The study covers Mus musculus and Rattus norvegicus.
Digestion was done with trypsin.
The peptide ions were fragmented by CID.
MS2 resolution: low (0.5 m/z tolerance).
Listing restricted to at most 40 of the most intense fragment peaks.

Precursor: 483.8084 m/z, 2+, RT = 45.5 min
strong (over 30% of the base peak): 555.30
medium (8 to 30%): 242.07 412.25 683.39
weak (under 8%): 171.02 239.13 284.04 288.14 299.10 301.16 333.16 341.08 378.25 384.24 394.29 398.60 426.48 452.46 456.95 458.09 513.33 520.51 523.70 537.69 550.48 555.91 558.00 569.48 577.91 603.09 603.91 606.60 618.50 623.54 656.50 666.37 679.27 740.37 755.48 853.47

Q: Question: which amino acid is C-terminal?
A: Arginine, symbol R.

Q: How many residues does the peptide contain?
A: 9 residues in total.

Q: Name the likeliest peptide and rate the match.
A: IGLQPAVLR 99%

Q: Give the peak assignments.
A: y2 = 288.14; y5 = 555.30; y6 = 683.39; y8 = 853.47; b2 = 171.02; b4 = 412.25; b7 = 679.27; y6-NH3 = 666.37; b4-H2O = 394.29; a4 = 384.24

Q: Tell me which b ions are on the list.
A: b2, b4 and b7.

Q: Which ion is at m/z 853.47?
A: m/z 853.47 is identified as y8, representing the last 8 residues (GLQPAVLR), charge 1+.

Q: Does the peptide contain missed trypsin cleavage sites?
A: Zero missed sites.